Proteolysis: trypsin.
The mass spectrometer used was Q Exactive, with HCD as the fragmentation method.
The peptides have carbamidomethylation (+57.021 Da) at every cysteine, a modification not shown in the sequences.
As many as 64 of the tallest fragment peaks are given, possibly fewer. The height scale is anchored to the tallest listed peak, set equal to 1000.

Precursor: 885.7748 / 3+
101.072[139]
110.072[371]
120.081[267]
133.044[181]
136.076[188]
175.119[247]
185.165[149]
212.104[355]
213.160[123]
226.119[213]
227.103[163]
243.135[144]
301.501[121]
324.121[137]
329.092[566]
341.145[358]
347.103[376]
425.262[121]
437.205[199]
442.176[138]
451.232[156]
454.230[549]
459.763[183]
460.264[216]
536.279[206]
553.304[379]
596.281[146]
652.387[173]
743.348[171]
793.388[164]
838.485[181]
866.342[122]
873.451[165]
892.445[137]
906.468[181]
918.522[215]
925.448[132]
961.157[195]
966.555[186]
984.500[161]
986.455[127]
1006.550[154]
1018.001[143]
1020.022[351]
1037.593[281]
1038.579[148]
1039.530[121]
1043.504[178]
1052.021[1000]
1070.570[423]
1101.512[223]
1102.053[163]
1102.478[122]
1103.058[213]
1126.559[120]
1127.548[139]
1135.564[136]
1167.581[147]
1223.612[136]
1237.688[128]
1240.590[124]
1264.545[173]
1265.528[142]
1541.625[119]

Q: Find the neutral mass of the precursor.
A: The m/z less the proton mass (1.00728), all multiplied by 3, is 2654.303 Da.

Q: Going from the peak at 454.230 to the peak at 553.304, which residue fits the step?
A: A gap of 99.074 fits valine (V), residue mass 99.068.

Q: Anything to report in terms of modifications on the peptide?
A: Yes. To report: oxidation on M10.

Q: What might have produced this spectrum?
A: NPELVPQNYM(ox)TDSLAQSVVQHLR [99%]

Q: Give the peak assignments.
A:
101.07 → imm Q
110.07 → imm H
136.08 → imm Y
175.12 → y(1)
185.17 → int LV-CO
212.10 → b(2)
213.16 → int LV
226.12 → int PQ
227.10 → int PE
243.14 → int EL
324.12 → b(3)-NH3
341.15 → b(3)
425.26 → y(3)
437.21 → b(4)-NH3
454.23 → b(4)
536.28 → b(5)-NH3
553.30 → b(5)
652.39 → y(5)
838.49 → y(7)
873.45 → y(15)-H2O++
892.45 → b(8)
966.56 → y(8)
1020.02 → y(18)-CH4SO++
1037.59 → y(9)
1043.50 → y(18)-NH3++
1052.02 → y(18)++
1237.69 → y(11)

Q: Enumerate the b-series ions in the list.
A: b2, b3, b4, b5 and b8.

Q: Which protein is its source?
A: von Willebrand factor A domain-containing protein 8 (VWA8, A0A8V0XCZ9, Gallus gallus), residues 66 to 88.

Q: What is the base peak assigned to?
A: That's y(18)++ at m/z 1052.021, in other words the last 18 residues (PQNYMTDSLAQSVVQHLR), charge 2+.